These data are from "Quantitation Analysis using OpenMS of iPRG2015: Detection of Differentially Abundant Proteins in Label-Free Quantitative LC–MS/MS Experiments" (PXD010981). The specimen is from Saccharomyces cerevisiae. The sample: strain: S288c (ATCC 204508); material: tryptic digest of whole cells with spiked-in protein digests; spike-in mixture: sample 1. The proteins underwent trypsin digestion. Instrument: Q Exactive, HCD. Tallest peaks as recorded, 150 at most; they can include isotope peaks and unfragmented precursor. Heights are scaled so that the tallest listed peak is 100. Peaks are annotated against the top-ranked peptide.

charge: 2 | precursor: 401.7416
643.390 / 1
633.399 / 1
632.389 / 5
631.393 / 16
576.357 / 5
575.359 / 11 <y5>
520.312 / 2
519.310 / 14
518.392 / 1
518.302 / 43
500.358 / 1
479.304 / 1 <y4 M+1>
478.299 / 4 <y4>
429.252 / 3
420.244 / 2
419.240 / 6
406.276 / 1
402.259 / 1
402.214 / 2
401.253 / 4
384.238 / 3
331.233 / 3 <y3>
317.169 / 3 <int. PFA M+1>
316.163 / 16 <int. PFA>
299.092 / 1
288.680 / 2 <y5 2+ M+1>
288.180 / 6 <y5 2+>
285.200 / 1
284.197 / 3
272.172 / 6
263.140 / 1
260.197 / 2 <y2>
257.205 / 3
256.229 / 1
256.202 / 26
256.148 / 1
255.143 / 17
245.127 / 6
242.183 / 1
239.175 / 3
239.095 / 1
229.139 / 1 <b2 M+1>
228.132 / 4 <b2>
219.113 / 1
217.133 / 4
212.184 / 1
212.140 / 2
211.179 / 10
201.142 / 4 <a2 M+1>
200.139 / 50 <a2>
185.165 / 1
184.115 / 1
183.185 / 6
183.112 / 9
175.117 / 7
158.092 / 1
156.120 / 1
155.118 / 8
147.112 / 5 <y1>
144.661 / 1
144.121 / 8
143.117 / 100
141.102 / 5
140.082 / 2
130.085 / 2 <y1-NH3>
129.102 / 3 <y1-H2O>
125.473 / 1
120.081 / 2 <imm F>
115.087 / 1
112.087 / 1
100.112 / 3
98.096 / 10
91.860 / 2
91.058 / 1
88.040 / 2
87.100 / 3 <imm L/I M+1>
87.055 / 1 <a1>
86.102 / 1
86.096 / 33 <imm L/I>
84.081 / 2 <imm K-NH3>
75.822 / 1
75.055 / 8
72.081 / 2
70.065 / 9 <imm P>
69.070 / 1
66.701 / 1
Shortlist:
1) NIPFAIK, probability 90%
PTMs: none
Chemical formula: C39H63N9O9
Calculated monoisotopic mass: 801.4749 Da
Precursor mass error: -7.8 ppm
Matched intensity: 31%
Cleavages seen: 5 of 6
Protein match: RNA-binding protein PIN4 (PIN4, P34217)
Position in protein: 91-97
Taxon: Saccharomyces cerevisiae
Measured neutral mass: 801.469 Da